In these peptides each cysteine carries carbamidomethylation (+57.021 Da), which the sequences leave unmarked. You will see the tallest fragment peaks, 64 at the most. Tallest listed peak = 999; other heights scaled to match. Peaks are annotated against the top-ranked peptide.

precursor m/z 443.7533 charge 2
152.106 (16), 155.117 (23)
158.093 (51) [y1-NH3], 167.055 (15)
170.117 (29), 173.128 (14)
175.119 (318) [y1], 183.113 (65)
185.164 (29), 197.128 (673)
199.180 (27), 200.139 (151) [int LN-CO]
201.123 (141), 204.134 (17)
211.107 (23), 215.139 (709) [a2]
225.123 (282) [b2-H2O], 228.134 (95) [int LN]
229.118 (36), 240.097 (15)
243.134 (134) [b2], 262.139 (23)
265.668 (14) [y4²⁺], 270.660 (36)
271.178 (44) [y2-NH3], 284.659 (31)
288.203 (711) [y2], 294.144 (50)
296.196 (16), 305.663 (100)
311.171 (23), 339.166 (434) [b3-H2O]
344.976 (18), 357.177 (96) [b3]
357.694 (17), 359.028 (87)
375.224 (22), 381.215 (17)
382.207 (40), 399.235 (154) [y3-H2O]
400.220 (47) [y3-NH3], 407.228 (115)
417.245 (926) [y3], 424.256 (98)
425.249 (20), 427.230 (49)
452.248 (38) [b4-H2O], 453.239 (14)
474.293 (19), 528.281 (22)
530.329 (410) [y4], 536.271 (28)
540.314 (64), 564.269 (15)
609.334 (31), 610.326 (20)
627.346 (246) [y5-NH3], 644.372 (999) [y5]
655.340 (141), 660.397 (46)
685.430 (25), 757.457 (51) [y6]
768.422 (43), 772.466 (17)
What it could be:
1. ELNIEIR - 99%
Molecular formula: C38H67N11O13 | Theoretical neutral mass: 885.4920 Da | Mass error: +0.1 ppm | Intensity explained: 71% | Cleavages seen: 6 of 6 | From protein: DNA-directed RNA polymerase subunit alpha (rpoA, O66483) | Position in protein: 137-143 | Taxon: Aquifex aeolicus

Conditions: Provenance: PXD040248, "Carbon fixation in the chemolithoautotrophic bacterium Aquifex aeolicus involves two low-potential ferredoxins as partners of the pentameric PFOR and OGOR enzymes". The sample under study is from Aquifex aeolicus. Sample conditions: strain: VF5; material: cells; medium: SME mineral medium with thiosulfate under H2/CO2; time: late exponential phase; extract: total protein extract (5% SDS), S-Trap digestion. Protease: trypsin. Acquired on Q Exactive with HCD.